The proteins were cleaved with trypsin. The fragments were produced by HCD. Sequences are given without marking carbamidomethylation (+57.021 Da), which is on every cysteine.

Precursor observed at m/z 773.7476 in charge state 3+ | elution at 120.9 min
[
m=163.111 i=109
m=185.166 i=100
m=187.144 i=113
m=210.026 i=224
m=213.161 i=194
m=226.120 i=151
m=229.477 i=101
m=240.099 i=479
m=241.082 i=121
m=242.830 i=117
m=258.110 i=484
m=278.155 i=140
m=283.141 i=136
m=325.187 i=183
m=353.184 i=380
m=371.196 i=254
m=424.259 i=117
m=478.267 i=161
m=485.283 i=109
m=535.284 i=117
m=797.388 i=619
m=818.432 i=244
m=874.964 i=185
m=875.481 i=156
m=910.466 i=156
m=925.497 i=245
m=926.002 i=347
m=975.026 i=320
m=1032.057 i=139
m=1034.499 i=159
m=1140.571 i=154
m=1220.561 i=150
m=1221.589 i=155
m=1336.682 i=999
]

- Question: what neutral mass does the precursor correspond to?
  In daltons, 2318.221, from (m/z − 1.00728) × 3.

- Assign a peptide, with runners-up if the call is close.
  - EQIVTIGNKPVETIGFDSIMK: near certain, 99%

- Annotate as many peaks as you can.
  int IV-CO = 185.17; int IV = 213.16; b2-H2O = 240.10; b2-NH3 = 241.08; b2 = 258.11; y2 = 278.16; b3-H2O = 353.18; b3 = 371.20; y4 = 478.27; y7 = 797.39; y15^2+ = 818.43; y16^2+ = 874.96; y8 = 910.47; y17^2+ = 925.50; y17^2+ isotope = 926.00; y18^2+ = 975.03; y10 = 1140.57; y12 = 1336.68

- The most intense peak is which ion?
  At m/z 1336.682 the ion is y12, which denotes the last 12 residues (PVETIGFDSIMK), charge 1+.